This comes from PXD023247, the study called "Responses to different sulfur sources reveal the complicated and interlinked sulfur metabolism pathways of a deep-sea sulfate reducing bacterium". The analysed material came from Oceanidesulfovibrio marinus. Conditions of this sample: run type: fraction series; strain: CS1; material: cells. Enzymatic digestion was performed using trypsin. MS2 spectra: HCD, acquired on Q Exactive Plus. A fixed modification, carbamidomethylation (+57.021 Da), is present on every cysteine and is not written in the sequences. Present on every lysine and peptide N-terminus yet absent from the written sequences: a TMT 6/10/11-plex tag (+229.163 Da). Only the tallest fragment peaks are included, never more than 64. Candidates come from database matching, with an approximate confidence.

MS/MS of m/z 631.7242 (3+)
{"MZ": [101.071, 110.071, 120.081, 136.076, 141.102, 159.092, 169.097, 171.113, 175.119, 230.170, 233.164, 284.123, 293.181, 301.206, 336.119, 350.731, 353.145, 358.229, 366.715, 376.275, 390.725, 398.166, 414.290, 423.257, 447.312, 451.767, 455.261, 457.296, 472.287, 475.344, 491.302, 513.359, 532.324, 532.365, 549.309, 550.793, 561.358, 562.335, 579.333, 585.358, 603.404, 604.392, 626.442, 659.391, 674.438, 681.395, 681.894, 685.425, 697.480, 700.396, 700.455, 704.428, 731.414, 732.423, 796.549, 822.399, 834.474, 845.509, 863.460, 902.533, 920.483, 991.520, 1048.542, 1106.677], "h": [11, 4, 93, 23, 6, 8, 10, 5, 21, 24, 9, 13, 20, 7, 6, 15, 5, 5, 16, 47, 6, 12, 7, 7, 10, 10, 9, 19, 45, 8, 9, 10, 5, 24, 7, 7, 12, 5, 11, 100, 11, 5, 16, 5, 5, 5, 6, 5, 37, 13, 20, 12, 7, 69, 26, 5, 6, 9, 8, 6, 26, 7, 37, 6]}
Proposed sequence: ALVLAVPADNPAGVK [0.99]
Formula: C81[13C]8H151N19[15N]2O23 | Theoretical neutral mass: 1892.1501 Da | Precursor error: +0.4 ppm | Matched intensity: 28% | Measured neutral mass: 1892.151 Da | Peptide ends: one end was not made by the enzyme
Peak labels:
376.275	y1
475.344	y2
532.365	y3
603.404	y4
700.455	y5
350.731	y5^2+
549.309	y9^2+
301.206	b1
414.290	b2
513.359	b3
626.442	b4
697.480	b5
796.549	b6
681.894	y12-H2O^2+
284.123	PAD internal
398.166	PADN internal
230.170	whole tag